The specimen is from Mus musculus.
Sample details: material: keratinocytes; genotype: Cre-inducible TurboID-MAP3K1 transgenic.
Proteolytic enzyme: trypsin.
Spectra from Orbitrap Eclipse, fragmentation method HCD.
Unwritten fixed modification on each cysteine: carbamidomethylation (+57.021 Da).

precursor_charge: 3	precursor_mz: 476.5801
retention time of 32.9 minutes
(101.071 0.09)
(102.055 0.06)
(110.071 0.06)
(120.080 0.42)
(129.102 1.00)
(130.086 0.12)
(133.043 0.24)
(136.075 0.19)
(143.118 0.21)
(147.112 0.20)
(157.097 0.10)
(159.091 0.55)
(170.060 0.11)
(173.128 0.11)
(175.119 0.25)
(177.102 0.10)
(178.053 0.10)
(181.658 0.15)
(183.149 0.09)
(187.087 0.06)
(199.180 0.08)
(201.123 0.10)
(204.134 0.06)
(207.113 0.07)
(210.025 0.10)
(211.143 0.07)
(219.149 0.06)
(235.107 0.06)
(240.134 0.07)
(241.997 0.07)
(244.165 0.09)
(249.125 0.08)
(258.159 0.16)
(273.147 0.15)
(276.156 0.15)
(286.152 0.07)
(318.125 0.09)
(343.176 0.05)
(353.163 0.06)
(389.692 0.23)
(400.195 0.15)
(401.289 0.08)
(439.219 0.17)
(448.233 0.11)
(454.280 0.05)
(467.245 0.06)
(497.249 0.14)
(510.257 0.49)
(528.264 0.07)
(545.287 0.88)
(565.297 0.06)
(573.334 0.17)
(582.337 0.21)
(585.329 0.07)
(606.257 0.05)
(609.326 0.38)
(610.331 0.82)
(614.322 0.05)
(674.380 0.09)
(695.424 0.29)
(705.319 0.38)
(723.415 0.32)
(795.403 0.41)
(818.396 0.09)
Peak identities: 175.119 = y1 +R, 448.233 = y3 +LC, 545.287 = y4 +P, 273.147 = y4++, 705.319 = y5 +C, 353.163 = y5++, 818.396 = y6 +I, 400.195 = b3 +NRE, 497.249 = b4 +P, 249.125 = b4++, 610.331 = b5 +L, 723.415 = b6 +I, 318.125 = y2-NH3, 528.264 = y4-NH3, 582.337 = a5, 695.424 = a6, 102.055 = imm E, 133.043 = imm C(cam)
Peptide: NREPLICPLCR
ID confidence: high
Other contenders: none
Modified residues: only the fixed ones | Chemical formula: C59H102N20O17S2 | Calculated monoisotopic mass: 1426.7173 Da | Mass error: +0.8 ppm | Explained intensity: 38% | Bonds covered: 7 of 10 | Protein: Mitogen-activated protein kinase kinase kinase 1 (Map3k1, P53349) | Stretches of unproven order: N1-E3, L9-C10